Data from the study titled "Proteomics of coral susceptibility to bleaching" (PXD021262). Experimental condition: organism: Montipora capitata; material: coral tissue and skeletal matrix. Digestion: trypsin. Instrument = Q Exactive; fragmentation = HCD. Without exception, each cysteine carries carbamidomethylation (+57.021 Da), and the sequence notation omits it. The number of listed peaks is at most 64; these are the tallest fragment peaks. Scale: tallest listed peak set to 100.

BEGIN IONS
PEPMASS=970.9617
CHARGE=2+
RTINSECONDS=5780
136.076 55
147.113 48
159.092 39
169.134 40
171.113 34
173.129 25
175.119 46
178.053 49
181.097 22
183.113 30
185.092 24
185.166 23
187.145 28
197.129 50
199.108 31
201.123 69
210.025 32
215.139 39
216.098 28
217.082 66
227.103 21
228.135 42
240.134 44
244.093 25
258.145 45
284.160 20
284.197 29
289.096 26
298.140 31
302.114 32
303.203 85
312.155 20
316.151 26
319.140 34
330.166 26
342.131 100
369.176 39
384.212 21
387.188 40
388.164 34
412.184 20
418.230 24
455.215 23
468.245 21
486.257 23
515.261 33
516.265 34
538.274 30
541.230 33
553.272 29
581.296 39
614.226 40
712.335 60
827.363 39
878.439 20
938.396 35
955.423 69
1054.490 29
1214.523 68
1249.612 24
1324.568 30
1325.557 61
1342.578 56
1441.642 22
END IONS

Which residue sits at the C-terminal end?
Lysine (K)

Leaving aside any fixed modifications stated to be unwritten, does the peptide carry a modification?
Yes, it carries deamidation on N14.

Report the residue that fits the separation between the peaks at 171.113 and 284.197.
A difference of 113.084 is observed; it matches leucine or isoleucine (L/I), residue mass 113.084.

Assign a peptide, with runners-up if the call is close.
LGLSEVQCVQDMYN(deam)GVK
Match confidence: secure, 99%
Alternatives: n/a

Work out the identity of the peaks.
ion	m/z
immonium Y	136.08
y(1)	147.11
b(2)	171.11
int(GLS-H2O)	240.13
int(GLS)	258.15
b(3)	284.20
int(SEV-H2O)	298.14
y(3)	303.20
int(LSE-H2O)	312.16
int(SEV)	316.15
int(LSE)	330.17
int(GLSE)	387.19
int(VQC)	388.16
y(4)	418.23
y(5)	581.30
y(6)	712.34
y(7)	827.36
y(8)-NH3	938.40
y(8)	955.42
y(9)	1054.49
y(10)	1214.52
y(11)-H2O	1324.57
y(11)-NH3	1325.56
y(11)	1342.58
y(12)	1441.64

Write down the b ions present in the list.
b2 and b3.

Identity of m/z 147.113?
m/z 147.113 corresponds to y(1), i.e. the last residue (K), charge 1+.